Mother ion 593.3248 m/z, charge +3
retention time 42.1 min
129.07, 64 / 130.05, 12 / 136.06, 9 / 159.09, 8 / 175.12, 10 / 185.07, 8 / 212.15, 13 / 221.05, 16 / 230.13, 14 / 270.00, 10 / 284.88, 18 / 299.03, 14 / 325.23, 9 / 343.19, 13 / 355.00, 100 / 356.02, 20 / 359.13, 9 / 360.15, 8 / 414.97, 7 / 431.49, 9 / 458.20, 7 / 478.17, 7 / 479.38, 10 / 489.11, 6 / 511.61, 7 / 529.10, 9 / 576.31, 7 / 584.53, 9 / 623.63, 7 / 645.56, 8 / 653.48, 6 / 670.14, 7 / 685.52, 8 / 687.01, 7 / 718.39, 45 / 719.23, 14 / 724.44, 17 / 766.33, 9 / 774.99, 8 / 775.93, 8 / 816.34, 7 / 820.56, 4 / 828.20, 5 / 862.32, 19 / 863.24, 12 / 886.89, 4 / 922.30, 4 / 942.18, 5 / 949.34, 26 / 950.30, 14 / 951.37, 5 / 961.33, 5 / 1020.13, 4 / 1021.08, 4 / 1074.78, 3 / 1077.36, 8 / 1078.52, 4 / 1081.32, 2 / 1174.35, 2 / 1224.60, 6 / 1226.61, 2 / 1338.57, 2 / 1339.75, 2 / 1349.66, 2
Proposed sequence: TKLPNFKSPEFNVTR (99%)
Explained intensity: 34% | Bond coverage: 8 of 14 | Protein match: Sorting nexin (snx5.S, A0A1L8G1U3) | Species: Xenopus laevis | Precursor neutral mass: 1776.953 Da | Order not fixed by the main ion series: T1-K2, F6-K7, P9-F11, N12-T14
Fragment assignments: y1 = 175.12, b2-H2O = 212.15, b4^2 = 221.05, b2 = 230.13, b3-H2O = 325.23, b3 = 343.19, y7^2 = 431.49, y12^3 = 479.38, y4 = 489.11, b11^2 = 645.56, y12^2 = 718.39, y13-NH3^2 or y13-H2O^2 = 766.33, y13^2 = 774.99, y7 = 862.32, y7 13C = 863.24, y8 = 949.34, y8 13C = 950.30, y10 = 1224.60, y11 = 1338.57, y11 13C = 1339.75

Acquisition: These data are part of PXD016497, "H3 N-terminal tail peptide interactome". Species sampled: Xenopus laevis. Sample details: material: egg extract; extract: biotinylated H3.3 N-terminal tail peptide pull-down, streptavidin beads. Digestion of the proteins employed trypsin. Instrument: Orbitrap Fusion; fragmentation: HCD. The fragment scans are low resolution (about ±0.5 m/z).